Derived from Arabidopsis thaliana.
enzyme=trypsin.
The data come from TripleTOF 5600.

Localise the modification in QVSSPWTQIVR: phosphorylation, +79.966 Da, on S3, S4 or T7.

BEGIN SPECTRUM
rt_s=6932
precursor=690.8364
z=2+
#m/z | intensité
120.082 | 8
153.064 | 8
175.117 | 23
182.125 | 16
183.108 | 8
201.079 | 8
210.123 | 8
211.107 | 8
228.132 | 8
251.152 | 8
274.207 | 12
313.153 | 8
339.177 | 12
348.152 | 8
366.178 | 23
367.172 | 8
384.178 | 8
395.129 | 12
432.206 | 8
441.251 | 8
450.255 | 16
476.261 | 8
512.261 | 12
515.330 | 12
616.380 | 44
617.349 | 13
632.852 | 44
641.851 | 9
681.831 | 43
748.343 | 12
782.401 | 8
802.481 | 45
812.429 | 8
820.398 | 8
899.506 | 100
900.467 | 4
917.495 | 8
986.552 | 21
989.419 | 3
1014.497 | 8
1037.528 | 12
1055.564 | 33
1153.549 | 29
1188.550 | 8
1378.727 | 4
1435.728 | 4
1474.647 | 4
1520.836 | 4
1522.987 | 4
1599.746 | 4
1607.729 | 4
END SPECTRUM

S3 fits b(3) at 395.129 and y(8) at 986.552; the alternative, S4, fails to. On the basis of y(5) at 616.380, y(6) at 802.481 and y(7) at 899.506, the site that fits is S3, not T7. The modification sits at S3, so the peptide is QVS[+79.9663]SPWTQIVR.

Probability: 98%
Peak assignments: {"y(1)": 175.117, "y(4)": 515.330, "y(5)": 616.380, "y(6)": 802.481, "y(7)": 899.506, "y(7)++": 450.255, "y(8)": 986.552, "y(9)": 1153.549, "b(2)": 228.132, "b(3)": 395.129, "y(7)-H2O++": 441.251, "y(9)-H3PO4": 1055.564, "b(2)-H2O": 210.123, "b(2)-NH3": 211.107, "b(4)-H3PO4": 384.178, "b(10)-H2O": 1188.550, "precursor-H3PO4++": 641.851, "precursor-H2O++": 681.831}